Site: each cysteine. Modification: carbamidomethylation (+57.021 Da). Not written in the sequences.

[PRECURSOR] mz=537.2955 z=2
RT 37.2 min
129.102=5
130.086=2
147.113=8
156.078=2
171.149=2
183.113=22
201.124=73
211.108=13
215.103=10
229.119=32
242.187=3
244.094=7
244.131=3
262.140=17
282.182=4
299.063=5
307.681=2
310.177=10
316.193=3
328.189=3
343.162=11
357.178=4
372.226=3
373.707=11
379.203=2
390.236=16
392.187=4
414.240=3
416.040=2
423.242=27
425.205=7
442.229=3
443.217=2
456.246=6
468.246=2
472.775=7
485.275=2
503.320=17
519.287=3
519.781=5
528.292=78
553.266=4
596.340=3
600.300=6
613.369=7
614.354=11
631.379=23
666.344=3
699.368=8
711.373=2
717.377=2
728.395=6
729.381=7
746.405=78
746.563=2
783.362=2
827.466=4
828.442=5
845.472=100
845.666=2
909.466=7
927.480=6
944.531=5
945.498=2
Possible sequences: {"EVVDQLKDK": "firm, 99%"}
Precursor mass error: +0.0 ppm
Explained intensity: 88%
Bonds covered: 8 of 8
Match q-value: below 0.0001
Protein: Probable arginine kinase F46H5.3 (F46H5.3, Q10454)
Position in protein: 72-80
Order taken from the database: none
Ion assignments: 147.113 (y1), 262.140 (y2), 390.236 (y3), 503.320 (y4), 631.379 (y5), 316.193 (y5++), 746.405 (y6), 373.707 (y6++), 845.472 (y7), 423.242 (y7++), 472.775 (y8++), 229.119 (b2), 328.189 (b3), 443.217 (b4), 927.480 (b8), 129.102 (y1-H2O), 130.086 (y1-NH3), 244.131 (y2-H2O), 372.226 (y3-H2O), 613.369 (y5-H2O), 614.354 (y5-NH3), 307.681 (y5-NH3++), 728.395 (y6-H2O), 729.381 (y6-NH3), 827.466 (y7-H2O), 828.442 (y7-NH3), 414.240 (y7-H2O++), 211.108 (b2-H2O), 310.177 (b3-H2O), 425.205 (b4-H2O), 553.266 (b5-H2O), 666.344 (b6-H2O), 909.466 (b8-H2O), 201.124 (a2), 528.292 (parent-H2O++), 215.103 (VD internal), 242.187 (LK internal), 244.094 (DQ internal), 343.162 (VDQ internal), 357.178 (DQL internal), 442.229 (VVDQ internal), 456.246 (VDQL internal), 485.275 (DQLK internal)

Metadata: Species sampled: Caenorhabditis elegans. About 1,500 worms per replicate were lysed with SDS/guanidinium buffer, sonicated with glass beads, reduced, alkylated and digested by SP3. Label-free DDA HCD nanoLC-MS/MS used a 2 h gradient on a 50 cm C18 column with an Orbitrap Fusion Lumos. Recorded for this sample: material: whole body; genotype: wild type; treatment: Escherichia coli OP50 (control); time: 12 h post L4 (young adult); medium: peptone-free medium plates. Proteolytic enzyme: trypsin. Spectra were acquired by HCD fragmentation; the instrument was Orbitrap Fusion Lumos.